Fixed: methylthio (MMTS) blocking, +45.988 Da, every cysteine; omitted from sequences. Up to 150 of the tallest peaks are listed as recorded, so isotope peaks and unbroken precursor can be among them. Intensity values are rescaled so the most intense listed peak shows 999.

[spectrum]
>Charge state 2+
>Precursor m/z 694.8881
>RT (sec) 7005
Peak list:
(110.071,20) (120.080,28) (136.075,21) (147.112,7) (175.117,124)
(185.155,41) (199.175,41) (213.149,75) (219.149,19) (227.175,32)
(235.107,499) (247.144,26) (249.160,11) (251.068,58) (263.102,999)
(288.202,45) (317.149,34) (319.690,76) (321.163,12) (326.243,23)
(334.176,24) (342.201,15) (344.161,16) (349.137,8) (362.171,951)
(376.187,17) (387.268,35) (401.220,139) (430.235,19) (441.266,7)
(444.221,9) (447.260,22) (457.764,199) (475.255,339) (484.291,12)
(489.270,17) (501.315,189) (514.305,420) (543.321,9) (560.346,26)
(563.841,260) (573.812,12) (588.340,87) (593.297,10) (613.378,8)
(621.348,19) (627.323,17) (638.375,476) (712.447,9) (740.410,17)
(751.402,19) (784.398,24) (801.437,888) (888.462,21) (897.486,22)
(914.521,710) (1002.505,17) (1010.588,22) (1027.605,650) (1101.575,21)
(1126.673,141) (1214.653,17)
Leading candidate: DFVLLYHNVLR
P(correct): 99%
Mods: none
Elemental formula: C66H101N17O16
Precursor mass error: +0.3 ppm
Bonds covered: 9 of 10
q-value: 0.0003
Protein match: SCP domain-containing protein (HPBE_LOCUS23390, A0A183GL21)
Location: 37-47
Fragment annotation: imm H at 110.07, imm F at 120.08, imm Y at 136.08, y(1) at 175.12, int FV-CO at 219.15, int LL at 227.18, a(2) at 235.11, int FV at 247.14, b(2) at 263.10, y(2) at 288.20, y(5)++ at 319.69, int VLL at 326.24, a(3) at 334.18, b(3)-H2O at 344.16, b(3) at 362.17, y(3) at 387.27, y(6)++ at 401.22, a(4) at 447.26, y(7)++ at 457.76, b(4) at 475.26, y(4)-NH3 at 484.29, y(4) at 501.32, y(8)++ at 514.31, a(5) at 560.35, y(9)++ at 563.84, b(5) at 588.34, y(5)-NH3 at 621.35, y(5) at 638.38, b(6) at 751.40, y(6) at 801.44, b(7) at 888.46, y(7)-NH3 at 897.49, y(7) at 914.52, b(8) at 1002.51, y(8) at 1027.61, b(9) at 1101.58, y(9) at 1126.67, b(10) at 1214.65

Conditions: Biological source: Heligmosomoides polygyrus bakeri. Recorded for this sample: material: excretory-secretory products; time: L4 stage (6 days post infection). Enzyme: trypsin. The experiment used LTQ Orbitrap Elite as its mass spectrometer.